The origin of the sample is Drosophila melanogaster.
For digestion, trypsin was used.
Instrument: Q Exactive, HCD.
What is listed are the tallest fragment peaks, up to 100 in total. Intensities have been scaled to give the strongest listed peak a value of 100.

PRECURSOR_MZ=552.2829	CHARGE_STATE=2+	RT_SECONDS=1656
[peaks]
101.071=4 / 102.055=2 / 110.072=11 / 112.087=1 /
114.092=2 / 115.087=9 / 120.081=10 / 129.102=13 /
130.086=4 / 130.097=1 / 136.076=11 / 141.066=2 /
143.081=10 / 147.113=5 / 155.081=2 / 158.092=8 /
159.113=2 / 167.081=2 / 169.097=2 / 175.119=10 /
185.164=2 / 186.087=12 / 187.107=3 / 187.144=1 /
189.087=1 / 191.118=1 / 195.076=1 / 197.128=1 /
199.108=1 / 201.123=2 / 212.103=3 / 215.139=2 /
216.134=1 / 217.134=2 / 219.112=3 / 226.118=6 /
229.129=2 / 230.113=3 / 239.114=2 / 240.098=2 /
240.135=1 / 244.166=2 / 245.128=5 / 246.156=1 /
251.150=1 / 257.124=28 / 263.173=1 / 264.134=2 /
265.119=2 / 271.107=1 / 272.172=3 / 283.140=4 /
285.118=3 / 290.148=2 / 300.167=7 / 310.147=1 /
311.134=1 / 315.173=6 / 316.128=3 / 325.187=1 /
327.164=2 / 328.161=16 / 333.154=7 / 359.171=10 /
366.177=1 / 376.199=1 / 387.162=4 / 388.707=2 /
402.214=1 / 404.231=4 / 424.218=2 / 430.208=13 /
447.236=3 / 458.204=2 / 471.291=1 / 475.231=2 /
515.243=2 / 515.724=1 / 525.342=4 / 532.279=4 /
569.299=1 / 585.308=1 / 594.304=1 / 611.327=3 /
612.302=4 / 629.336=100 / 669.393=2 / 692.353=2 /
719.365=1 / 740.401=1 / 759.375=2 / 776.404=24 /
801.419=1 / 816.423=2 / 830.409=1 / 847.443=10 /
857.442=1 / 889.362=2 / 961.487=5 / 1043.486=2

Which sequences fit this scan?
AANAFPQGTAR, confident, 99%

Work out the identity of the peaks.
101.07: imm Q
112.09: imm R-NH3
115.09: a2+
120.08: imm F
143.08: b2+
158.09: y1-NH3+
175.12: y1+
186.09: AN internal
191.12: AF-CO internal
212.10: GTA-H2O internal
217.13: FP-CO internal
219.11: AF internal
226.12: PQ internal
229.13: a3+
230.11: GTA internal
239.11: b3-H2O+
240.10: b3-NH3+
245.13: FP internal
246.16: y2+
257.12: b3+
283.14: PQG internal
300.17: a4+
310.15: b4-H2O+
311.13: b4-NH3+
315.17: y6++
328.16: b4+
333.15: NAF internal
388.71: y7++
430.21: NAFP internal
447.24: a5+
458.20: b5-NH3+
475.23: b5+
532.28: y5+
611.33: y6-H2O+
629.34: y6+
759.38: y7-NH3+
776.40: y7+
830.41: y8-NH3+
847.44: y8+
961.49: y9+